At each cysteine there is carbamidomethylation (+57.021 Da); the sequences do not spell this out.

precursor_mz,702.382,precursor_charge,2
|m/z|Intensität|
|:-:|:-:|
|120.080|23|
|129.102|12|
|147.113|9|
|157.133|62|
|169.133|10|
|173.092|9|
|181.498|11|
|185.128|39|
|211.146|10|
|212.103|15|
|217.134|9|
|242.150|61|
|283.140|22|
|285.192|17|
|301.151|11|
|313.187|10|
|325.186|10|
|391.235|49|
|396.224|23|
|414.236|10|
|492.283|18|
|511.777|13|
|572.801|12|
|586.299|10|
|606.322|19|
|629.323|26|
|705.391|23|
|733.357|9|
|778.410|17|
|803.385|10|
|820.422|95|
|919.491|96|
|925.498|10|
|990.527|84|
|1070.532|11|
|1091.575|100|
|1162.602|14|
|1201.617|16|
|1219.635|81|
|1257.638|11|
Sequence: ALGATAVDVNTPFK (very strong)
Modifications: none | Elemental formula: C63H102N16O20 | Share of listed intensity explained: 82% | Bond coverage: 11 of 13 | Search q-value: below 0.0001 | Protein's organism: Toxoplasma gondii | Precursor neutral mass: 1402.749 Da
Peak labels:
m/z 147.113: y1 +K
m/z 391.235: y3 +PF
m/z 492.283: y4 +T
m/z 606.322: y5 +N
m/z 705.391: y6 +V
m/z 820.422: y7 +D
m/z 919.491: y8 +V
m/z 990.527: y9 +A
m/z 1091.575: y10 +T
m/z 1162.602: y11 +A
m/z 1219.635: y12 +G
m/z 185.128: b2 +AL
m/z 242.150: b3 +G
m/z 313.187: b4 +A
m/z 414.236: b5 +T
m/z 1257.638: b13
m/z 129.102: y1-18
m/z 572.801: y11-18^2+
m/z 1201.617: y12-18
m/z 396.224: b5-18
m/z 157.133: a2
m/z 285.192: a4
m/z 173.092: int(AT)
m/z 301.151: int(GATA)
m/z 120.080: immonium F

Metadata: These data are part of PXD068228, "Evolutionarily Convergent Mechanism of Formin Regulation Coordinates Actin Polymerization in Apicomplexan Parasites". The sample was prepared from Toxoplasma gondii ME49. Conditions of this sample: strain: ME49; extract: in-gel tryptic digest. Proteins were digested with trypsin. Instrument for these spectra: Orbitrap Eclipse.